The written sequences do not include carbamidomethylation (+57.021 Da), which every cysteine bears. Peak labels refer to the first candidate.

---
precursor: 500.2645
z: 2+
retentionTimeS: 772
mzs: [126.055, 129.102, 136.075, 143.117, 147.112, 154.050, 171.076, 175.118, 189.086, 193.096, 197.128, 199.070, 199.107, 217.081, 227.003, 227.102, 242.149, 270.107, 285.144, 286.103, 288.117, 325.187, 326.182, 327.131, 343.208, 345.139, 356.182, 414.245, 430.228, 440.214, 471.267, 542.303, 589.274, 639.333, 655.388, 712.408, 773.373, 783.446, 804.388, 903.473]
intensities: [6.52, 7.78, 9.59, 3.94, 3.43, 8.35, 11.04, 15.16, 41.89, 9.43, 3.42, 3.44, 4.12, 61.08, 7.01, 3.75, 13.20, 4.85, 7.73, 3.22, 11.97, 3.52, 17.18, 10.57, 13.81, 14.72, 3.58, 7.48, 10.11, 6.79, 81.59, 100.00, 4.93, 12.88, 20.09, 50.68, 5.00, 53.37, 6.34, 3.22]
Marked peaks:
y6 542.303
y5 471.267
b2 217.081
y9 783.446
y8 712.408
a2 189.086
y7 655.388
y3-NH3 326.182
y1 175.118
b4 345.139
y3 343.208
AGL internal 242.149
b3 288.117
b4-H2O 327.131
y4 414.245
b5-H2O 440.214
b3-H2O 270.107
b2-H2O 199.070
Possible peptides:
  SEAGLAGAPAR, high
Calculated mass: 998.5145 Da; Matched intensity: 79%; Backbone bonds with an ion: 8 of 10; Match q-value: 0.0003; Protein match: AP-3 complex subunit sigma-1 (AP3S1, Q92572); Species: Homo sapiens; Measured neutral mass: 998.514 Da; Order taken from the database: S1-E2, P9-A10

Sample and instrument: Source organism: Homo sapiens. The sample: treatment: bait: KAT6A-P300 fusion. Peptides were generated by digestion with trypsin. Fragmentation was carried out by HCD, with Orbitrap Exploris 480 as the instrument.